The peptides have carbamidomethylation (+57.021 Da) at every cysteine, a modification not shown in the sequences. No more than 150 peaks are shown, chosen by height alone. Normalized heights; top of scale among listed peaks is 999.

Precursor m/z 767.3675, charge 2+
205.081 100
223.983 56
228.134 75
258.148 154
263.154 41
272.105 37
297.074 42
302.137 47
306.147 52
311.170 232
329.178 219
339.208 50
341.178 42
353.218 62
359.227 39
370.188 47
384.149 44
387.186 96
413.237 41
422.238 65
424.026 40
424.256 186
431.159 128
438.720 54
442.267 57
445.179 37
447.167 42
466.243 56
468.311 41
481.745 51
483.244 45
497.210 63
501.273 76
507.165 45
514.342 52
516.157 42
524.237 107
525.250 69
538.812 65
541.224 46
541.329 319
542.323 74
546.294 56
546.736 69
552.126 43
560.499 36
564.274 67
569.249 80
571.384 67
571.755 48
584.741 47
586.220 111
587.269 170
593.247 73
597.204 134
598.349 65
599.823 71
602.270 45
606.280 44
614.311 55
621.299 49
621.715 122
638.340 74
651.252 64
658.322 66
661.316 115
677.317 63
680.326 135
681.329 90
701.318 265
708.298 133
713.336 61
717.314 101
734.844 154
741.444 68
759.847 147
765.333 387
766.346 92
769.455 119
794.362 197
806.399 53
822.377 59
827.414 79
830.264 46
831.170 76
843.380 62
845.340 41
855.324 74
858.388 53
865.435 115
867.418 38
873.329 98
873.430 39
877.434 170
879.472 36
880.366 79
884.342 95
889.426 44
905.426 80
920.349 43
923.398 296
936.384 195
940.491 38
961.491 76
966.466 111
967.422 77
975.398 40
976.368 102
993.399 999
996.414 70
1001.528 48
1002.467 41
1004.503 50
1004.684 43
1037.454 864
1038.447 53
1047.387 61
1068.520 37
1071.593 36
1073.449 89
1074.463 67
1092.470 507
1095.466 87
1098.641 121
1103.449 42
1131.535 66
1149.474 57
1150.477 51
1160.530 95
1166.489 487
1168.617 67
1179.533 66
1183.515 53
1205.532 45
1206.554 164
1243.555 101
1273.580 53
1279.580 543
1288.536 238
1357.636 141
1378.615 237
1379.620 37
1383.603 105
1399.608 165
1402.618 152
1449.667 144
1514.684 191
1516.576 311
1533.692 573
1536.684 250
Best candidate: NITLVGGNGDGQTCK
Match confidence: near certain
Runners-up: none
Mods: only the fixed ones
Formula: C61H104N20O24S
Calculated mass: 1532.7253 Da
Precursor mass error: -3.2 ppm
Intensity explained: 22%
Residues the ladder does not order: N1-I2, G7-N8, D10-K15
Annotated peaks: y10 = 993.399, y11 = 1092.470, y7 = 765.333, b5 = 541.329, b3-H2O = 311.170, b3 = 329.178, y9 = 936.384, b4-H2O = 424.256, y6 = 708.298, y10-NH3 = 976.368, b2 = 228.134, b7-NH3 = 638.340, y11 2+ = 546.736, b6 = 598.349, y10 2+ = 497.210, b4 = 442.267, y12 = 1205.532, int. GQTC = 447.167, y10-H2O = 975.398

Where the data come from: For digestion, trypsin was used. What were the spectra measured on? timsTOF Pro.